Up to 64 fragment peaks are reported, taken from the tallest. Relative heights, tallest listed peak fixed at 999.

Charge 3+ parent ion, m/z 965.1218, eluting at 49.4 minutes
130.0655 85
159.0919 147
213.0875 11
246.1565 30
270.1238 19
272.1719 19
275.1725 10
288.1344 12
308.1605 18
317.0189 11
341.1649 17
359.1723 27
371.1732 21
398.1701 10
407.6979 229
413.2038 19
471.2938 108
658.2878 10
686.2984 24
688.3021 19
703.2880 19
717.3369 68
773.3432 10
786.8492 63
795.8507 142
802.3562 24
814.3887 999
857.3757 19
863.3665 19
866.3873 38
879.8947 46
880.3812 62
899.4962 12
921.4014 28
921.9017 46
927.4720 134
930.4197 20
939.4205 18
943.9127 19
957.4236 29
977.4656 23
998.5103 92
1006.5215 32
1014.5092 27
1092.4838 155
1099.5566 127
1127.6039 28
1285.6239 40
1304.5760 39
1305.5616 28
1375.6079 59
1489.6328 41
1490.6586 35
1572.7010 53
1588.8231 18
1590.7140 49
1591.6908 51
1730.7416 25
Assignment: QTLSSGEKYDPDANTWTALPPMNEAR via the M+1 peak [fairly confident]
Modified residues: none
Theoretical neutral mass: 2891.3396 Da
Explained intensity: 68%
Bond coverage: 6 of 25
Organism: Homo sapiens
Observed mass: 2892.344 Da (M+1 peak)
Ion assignments: y2 (246.1565) | y6 (717.3369) | y6++ (359.1723) | y7 (814.3887) | y7++ (407.6979) | y8 (927.4720) | y9 (998.5103) | y10 (1099.5566) | b2-NH3 (213.0875) | b4-NH3 (413.2038) | b7-NH3 (686.2984) | b9-NH3 (977.4656) | b10-NH3 (1092.4838) | b12-NH3 (1304.5760) | b13-NH3 (1375.6079) | b13-NH3++ (688.3021) | b14-NH3 (1489.6328) | b15-NH3++ (795.8507) | b17-NH3++ (939.4205) | internal TW-H2O (270.1238) | internal TW (288.1344) | internal PDAN (398.1701) | Imm-W (159.0919)

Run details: organism=Homo sapiens. For digestion, trypsin was used. Fragmentation type: HCD.